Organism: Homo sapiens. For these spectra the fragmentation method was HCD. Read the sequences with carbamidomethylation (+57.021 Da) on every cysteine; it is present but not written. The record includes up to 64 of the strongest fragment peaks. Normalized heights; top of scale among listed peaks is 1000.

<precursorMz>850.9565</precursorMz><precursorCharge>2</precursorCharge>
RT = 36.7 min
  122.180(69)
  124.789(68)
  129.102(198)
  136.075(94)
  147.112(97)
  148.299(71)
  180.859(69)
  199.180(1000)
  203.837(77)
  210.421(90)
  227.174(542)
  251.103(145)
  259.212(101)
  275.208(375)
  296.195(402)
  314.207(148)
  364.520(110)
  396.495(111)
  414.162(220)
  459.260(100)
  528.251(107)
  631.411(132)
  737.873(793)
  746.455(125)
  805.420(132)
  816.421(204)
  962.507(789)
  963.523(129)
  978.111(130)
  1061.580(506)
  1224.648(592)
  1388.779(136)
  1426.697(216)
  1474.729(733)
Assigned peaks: 147.112 y1 +K, 275.208 y2 +K, 631.411 y5 +LKD, 962.507 y8 +SED, 1061.580 y9 +V, 1224.648 y10 +Y, 1474.729 y12 +SY, 737.873 y12++, 227.174 b2 +II, 314.207 b3 +S, 1426.697 b12, 129.102 y1-H2O, 296.195 b3-H2O, 459.260 b4-H2O, 199.180 a2, 251.103 SY internal, 414.162 SYY internal, 136.075 imm Y
Proposed peptide: IISYYVSEDLKDKK [99%]
Monoisotopic mass: 1699.9033 Da | Precursor error: -2.8 ppm | Protein match: Switch-associated protein 70 (SWAP70, Q9UH65) | Position in protein: 238-251 | Species: Homo sapiens | Residues whose order the peaks leave open: S7-D9, L10-D12